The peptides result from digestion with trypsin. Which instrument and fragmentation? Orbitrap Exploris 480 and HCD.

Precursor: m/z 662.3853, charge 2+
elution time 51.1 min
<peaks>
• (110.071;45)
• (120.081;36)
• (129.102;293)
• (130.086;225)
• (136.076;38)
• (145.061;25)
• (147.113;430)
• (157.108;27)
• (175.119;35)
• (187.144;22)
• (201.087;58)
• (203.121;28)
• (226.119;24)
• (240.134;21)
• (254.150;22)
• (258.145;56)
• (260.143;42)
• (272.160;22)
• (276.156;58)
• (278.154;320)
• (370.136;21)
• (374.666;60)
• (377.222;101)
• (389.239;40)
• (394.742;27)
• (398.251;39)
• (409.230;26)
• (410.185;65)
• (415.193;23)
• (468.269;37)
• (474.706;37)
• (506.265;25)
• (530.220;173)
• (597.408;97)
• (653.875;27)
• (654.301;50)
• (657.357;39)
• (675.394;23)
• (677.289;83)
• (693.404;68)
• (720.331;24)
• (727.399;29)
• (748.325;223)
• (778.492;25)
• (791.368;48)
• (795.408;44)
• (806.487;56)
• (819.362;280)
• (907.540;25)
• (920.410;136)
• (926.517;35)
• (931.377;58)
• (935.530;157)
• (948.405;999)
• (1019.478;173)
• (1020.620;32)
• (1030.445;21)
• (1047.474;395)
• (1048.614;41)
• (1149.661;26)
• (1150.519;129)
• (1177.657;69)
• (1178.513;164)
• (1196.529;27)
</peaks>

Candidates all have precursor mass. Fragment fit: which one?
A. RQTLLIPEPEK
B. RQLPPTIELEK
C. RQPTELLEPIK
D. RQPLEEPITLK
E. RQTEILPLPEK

Choose B, RQLPPTIELEK.

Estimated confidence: very strong, 99%
Fragment annotation:
mz,ion
147.113,y1
129.102,y1-H2O
130.086,y1-NH3
935.530,b8
1177.657,b10
693.404,b6
276.156,y2
258.145,y2-H2O
806.487,b7
1048.614,b9
389.239,y3
398.251,b3
468.269,b8^2+
926.517,y8
1020.620,a9
394.742,b7-H2O^2+
653.875,precursor-NH3^2+
1149.661,y10-H2O
778.492,a7
907.540,a8
675.394,b6-H2O